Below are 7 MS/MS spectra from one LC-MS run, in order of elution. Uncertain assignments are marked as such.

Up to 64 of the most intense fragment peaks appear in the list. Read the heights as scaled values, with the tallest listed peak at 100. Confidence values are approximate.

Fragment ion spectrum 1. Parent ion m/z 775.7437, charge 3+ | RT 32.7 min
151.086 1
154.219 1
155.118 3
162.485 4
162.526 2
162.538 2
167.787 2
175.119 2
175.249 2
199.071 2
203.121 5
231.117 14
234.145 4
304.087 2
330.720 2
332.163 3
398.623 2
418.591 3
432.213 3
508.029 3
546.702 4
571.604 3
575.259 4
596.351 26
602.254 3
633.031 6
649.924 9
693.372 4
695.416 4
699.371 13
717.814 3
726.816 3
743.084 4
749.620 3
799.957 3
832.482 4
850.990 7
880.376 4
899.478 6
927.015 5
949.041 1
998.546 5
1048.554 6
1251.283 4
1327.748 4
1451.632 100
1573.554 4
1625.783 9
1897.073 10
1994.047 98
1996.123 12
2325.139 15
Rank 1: VMTPVTSGKTS[+79.9663]PVKHVPQPVR (weak, 55%); alternatively VMTPVTS[+79.9663]GKTSPVKHVPQPVR (very weak, 20%); alternatively VMTPVTSGKT[+79.9663]SPVKHVPQPVR (very weak, 10%)
The site of the modification is ambiguous.
Assignments for the leading candidate: 175.119 y1, 203.121 a2, 231.117 b2, 332.163 b3, 596.351 y5, 695.416 y6, 743.084 precursor-H3PO4^3+, 799.957 y15-H3PO4^2+, 832.482 y7, 899.478 y16^2+, 1994.047 y18

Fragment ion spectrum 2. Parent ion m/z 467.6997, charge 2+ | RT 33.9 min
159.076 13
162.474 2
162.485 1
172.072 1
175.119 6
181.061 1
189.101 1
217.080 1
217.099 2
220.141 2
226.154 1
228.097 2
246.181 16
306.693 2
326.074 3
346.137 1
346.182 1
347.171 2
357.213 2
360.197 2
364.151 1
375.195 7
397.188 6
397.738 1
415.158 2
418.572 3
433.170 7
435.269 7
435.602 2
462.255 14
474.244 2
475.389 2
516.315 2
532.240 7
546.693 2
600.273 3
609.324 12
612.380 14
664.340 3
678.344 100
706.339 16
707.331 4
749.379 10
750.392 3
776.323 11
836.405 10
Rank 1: SAS[+79.9663]FSEVK (strong, 90%)
Precursor error: +0.4 ppm | Bonds covered: 4 of 7
Assignments: 159.076 b2, 217.080 internal SE, 228.097 b3-H3PO4, 246.181 y2, 326.074 b3, 346.137 internal FSE-H2O, 357.213 y3-H2O, 364.151 internal FSE, 375.195 y7-H3PO4^2+, 462.255 y4, 609.324 y5, 678.344 y6-H3PO4, 749.379 y7-H3PO4, 776.323 y6

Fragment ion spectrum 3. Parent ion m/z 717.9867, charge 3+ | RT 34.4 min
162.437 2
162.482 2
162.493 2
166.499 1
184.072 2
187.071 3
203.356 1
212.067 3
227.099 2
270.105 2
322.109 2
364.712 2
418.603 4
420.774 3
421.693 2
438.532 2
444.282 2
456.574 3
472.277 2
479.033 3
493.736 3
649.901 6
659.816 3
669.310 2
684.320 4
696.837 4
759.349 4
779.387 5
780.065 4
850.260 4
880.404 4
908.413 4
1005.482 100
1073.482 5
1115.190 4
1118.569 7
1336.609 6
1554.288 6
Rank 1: NNSSDGC[+57.0215]DLAIPETSDNSKK (weak, 60%)
Assignments: 212.067 b2-NH3, 779.387 y7, 850.260 b8, 1005.482 y9, 1118.569 y10

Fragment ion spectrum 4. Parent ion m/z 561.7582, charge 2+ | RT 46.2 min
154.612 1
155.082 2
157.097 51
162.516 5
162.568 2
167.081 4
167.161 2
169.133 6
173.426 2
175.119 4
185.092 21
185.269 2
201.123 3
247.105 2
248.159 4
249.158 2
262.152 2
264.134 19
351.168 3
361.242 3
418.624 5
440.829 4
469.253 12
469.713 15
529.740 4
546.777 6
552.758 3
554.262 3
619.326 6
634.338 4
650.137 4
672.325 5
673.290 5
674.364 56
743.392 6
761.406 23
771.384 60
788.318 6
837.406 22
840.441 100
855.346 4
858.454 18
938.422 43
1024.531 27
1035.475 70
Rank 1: SPPS[+79.9663]PSELTK (strong, 85%)
Precursor error: +1.1 ppm | Bonds covered: 5 of 9
Assignments: 157.097 a2, 167.081 b2-H2O, 185.092 b2, 248.159 y2, 264.134 b3-H2O, 351.168 b4-H3PO4, 361.242 y3, 469.253 y9-H3PO4^2+, 469.713 y8^2+, 552.758 precursor-H2O^2+, 674.364 y6, 743.392 y7-H3PO4, 840.441 y8-H3PO4, 938.422 y8, 1035.475 y9

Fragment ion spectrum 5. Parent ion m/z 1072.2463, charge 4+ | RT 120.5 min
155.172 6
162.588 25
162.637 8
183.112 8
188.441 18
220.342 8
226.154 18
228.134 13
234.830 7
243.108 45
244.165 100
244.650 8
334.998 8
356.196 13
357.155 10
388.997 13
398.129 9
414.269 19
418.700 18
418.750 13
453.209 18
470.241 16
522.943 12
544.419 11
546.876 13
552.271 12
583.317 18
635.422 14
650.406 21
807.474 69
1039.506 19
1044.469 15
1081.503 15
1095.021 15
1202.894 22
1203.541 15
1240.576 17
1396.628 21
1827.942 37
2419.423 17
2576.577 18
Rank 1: INQNLNDTLEELENQDMSSDKTQDANHTLS[+79.9663]PGGPAAIPK (weak, 45%)
Assignments: 226.154 y2-H2O, 228.134 b2, 244.165 y2, 356.196 b3, 453.209 b4-NH3, 470.241 b4, 583.317 b5, 807.474 y9, 1044.469 y29^3+

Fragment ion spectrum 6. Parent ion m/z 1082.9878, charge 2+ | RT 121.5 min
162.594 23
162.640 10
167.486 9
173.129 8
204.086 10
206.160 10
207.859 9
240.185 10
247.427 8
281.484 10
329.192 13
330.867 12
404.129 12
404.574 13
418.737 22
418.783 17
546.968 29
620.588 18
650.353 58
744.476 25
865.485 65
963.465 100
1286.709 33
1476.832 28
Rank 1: DQC[+57.0215]AQM[+15.9949]EPLLPAVVTS[+79.9663]PGR (weak, 55%); alternatively DQC[+57.0215]AQM[+15.9949]EPLLPAVVT[+79.9663]SPGR (very weak, 5%)
The site of the modification is ambiguous.
Assignments for the leading candidate: 329.192 y3, 404.129 b3, 865.485 y9-H3PO4, 963.465 y9, 1286.709 y12

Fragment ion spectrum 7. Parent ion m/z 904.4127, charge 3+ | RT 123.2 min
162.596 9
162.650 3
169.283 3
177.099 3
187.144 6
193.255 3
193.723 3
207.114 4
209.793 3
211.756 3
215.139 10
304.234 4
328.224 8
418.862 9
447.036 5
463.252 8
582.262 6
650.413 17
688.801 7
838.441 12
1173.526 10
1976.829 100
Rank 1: TLLLLT[+79.9663]PPDTEDTESEMEKDEPK (very weak, 20%); alternatively TLLLLTPPDTEDTES[+79.9663]EMEKDEPK (very weak, 5%)
The site of the modification is ambiguous.
Assignments for the leading candidate: 187.144 a2, 215.139 b2, 328.224 b3, 1976.829 y17

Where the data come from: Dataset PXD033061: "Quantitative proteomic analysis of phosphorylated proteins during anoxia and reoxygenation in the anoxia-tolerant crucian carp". Sampled organism(s): Carassius carassius. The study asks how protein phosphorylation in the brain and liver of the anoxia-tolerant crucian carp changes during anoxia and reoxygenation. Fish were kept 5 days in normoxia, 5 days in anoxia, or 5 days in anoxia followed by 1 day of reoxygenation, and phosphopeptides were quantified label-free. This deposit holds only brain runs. Recorded for this sample: material: brain; extract: phosphopeptides (TiO2 enrichment). Protease: trypsin. Analysis was carried out on Q Exactive.